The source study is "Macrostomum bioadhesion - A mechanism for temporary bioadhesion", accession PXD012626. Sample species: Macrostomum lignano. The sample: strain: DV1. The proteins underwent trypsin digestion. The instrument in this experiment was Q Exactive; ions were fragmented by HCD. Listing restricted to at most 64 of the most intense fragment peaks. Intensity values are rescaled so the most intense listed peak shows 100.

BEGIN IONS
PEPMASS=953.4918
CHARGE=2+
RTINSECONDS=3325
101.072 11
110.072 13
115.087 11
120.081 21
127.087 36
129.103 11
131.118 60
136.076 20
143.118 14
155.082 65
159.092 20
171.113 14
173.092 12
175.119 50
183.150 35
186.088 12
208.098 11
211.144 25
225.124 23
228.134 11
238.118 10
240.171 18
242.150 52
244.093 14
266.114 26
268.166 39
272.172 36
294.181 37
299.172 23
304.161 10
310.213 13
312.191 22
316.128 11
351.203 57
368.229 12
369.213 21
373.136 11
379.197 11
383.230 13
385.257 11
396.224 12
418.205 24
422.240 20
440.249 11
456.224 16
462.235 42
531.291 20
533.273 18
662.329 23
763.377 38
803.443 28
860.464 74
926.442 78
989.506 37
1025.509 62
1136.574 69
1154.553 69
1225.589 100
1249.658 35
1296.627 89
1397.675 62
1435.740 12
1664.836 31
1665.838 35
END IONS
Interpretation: LQGPLTAAEVYTMLNER
Assignment confidence: firm, 99%
Alternatives: none
PTMs: none | Theoretical neutral mass: 1904.9666 Da | Residues the ladder does not order: L1-Q2
Assigned peaks:
  101.07 Q immonium
  127.09 int(GP-CO)
  136.08 Y immonium
  155.08 int(GP)
  173.09 int(TA)
  175.12 y1
  183.15 int(PL-CO)
  186.09 int(QG)
  211.14 int(PL)
  225.12 b2-NH3
  242.15 b2
  244.09 int(NE)
  268.17 int(GPL)
  294.18 int(PLT-H2O)
  299.17 b3
  304.16 y2
  312.19 int(PLT)
  368.23 a4
  369.21 int(GPLT)
  379.20 b4-NH3
  383.23 int(PLTA)
  396.22 b4
  418.21 y3
  531.29 y4
  662.33 y5
  763.38 y6
  926.44 y7
  1025.51 y8
  1154.55 y9
  1225.59 y10
  1296.63 y11
  1397.68 y12
  1664.84 y15
  1665.84 y15 M+1
Likely co-fragmented peptide: VAGDEWLFEGPGTYLPR, 2+, precursor 953.97. Ions: b2 171.11, b3 228.13, y2 272.17, y3 385.26, y7 803.44, y8 860.46, y9 989.51, y10 1136.57, y11 1249.66, y12 1435.74